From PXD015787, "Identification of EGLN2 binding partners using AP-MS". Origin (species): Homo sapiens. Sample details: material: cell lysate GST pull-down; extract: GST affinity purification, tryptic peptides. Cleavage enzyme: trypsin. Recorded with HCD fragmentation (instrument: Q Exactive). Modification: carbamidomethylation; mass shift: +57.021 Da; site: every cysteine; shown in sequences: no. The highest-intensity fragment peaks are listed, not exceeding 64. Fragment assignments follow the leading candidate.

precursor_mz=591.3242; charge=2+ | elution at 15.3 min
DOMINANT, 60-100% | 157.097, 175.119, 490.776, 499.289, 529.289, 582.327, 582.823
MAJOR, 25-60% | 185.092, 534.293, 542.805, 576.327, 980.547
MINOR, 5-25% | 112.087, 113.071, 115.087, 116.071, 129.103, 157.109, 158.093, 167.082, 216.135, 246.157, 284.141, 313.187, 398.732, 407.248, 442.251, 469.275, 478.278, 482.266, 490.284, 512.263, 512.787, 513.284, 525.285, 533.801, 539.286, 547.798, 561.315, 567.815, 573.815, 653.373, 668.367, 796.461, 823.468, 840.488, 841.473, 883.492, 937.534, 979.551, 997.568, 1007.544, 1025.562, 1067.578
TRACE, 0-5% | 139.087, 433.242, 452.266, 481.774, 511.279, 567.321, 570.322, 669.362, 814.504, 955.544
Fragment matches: 175.119 is y1, 582.823 is precursor-NH3++, 490.776 is y8-NH3++, 499.289 is y8++, 582.327 is precursor-H2O++, 529.289 is y4, 157.097 is a2, 185.092 is b2, 542.805 is y9++, 980.547 is y8-NH3, 534.293 is y9-NH3++, 883.492 is y7-NH3, 112.087 is imm(R-NH3), 1007.544 is b9, 979.551 is a9, 653.373 is b6, 668.367 is y5-NH3, 533.801 is y9-H2O++, 796.461 is y6-NH3, 167.082 is b2-H2O, 407.248 is y6++, 313.187 is internal PSK, 1067.578 is y9-NH3, 442.251 is y7-NH3++, 157.109 is y1-H2O, 512.263 is y4-NH3, 216.135 is internal SK, 997.568 is y8, 398.732 is y6-NH3++, 246.157 is y2, 490.284 is y8-H2O++, 158.093 is y1-NH3, 284.141 is internal PW, 511.279 is y4-H2O
Proposed sequence: PSPSKRPWAR (90%)
Modified residues: none; Error: -10.7 ppm; Matched intensity: 79%; Cleavages seen: 6 of 9; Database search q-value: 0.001; Protein: Prolyl hydroxylase EGLN2 (EGLN2, Q96KS0); Cleavage: one end was not made by the enzyme